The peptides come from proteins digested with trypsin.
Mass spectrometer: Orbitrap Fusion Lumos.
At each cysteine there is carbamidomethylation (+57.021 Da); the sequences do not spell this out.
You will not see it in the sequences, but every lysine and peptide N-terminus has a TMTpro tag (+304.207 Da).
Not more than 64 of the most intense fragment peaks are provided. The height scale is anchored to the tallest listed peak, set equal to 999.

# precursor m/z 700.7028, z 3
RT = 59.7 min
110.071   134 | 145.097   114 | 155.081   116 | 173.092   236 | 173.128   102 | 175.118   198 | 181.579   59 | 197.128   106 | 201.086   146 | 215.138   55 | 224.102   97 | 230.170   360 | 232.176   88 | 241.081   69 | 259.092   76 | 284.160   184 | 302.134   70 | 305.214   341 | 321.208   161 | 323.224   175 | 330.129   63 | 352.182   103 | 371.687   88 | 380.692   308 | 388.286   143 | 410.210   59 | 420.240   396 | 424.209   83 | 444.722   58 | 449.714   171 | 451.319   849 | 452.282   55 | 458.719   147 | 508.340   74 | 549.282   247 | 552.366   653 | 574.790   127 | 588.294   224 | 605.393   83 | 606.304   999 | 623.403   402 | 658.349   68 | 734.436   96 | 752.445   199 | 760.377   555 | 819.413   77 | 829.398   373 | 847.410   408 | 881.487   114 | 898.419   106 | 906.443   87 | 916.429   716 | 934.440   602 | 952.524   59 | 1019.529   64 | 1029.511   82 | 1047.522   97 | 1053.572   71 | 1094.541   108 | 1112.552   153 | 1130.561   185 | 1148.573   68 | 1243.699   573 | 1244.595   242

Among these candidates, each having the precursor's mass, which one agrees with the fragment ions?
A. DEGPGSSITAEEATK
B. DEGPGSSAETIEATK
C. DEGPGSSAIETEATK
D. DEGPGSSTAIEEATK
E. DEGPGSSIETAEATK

A, DEGPGSSITAEEATK.

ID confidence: 99%
Peaks accounted for:
y1	451.319
y2	552.366
y3	623.403
y4	752.445
y5	881.487
y6	952.524
y7	1053.572
b1	420.240
b2	549.282
b3	606.304
b5	760.377
b6	847.410
b7	934.440
b8	1047.522
b9	1148.573
y3-H2O	605.393
y4-H2O	734.436
b3-H2O	588.294
b6-H2O	829.398
b7-H2O	916.429
b8-H2O	1029.511
b9-H2O	1130.561
a6	819.413
a7	906.443
a8	1019.529
internal TA-CO	145.097
internal GP	155.081
internal TA	173.092
internal IT-H2O	197.128
internal AE	201.086
internal IT	215.138
internal EE-H2O	241.081
internal EE	259.092
internal TAE	302.134
internal AEE	330.129
intact tag	305.214